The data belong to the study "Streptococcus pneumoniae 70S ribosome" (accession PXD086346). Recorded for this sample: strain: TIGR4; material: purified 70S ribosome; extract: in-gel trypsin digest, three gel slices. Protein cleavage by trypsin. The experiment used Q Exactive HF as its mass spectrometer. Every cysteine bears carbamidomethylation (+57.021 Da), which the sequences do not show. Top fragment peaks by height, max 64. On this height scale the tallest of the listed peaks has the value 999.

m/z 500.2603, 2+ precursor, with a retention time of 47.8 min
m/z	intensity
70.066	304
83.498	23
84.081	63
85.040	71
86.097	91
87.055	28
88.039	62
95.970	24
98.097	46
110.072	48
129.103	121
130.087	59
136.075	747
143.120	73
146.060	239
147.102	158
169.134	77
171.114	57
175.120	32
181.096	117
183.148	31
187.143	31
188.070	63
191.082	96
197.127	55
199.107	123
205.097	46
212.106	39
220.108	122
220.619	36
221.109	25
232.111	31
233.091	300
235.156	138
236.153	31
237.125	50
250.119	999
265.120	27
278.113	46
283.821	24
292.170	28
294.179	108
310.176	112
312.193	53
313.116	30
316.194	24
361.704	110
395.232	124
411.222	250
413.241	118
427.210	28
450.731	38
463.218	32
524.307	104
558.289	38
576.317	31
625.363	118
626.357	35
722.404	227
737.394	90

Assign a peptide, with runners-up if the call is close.
NYPTITYK (confidence 99%)

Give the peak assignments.
310.176 y2
411.222 y3
524.307 y4
625.363 y5
722.404 y6
361.704 y6^2
278.113 b2
129.103 y1-H2O
130.087 y1-NH3
87.055 a1
250.119 a2
171.114 int(PT-CO)
181.096 int(PT-H2O)
199.107 int(PT)
237.125 int(TY-CO)
265.120 int(TY)
294.179 int(PTI-H2O)
312.193 int(PTI)
413.241 int(PTIT)
70.066 imm(P)
84.081 imm(K-NH3)
86.097 imm(L/I)
136.075 imm(Y)

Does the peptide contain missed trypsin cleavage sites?
No missed cleavages.

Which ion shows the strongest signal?
The ion observed at m/z 250.119 is a2. It represents the first 2 residues (NY), charge 1+, minus CO.

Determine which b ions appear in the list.
b2.

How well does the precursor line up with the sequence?
By calculation the m/z is 500.2609, which means an error of -1.2 ppm.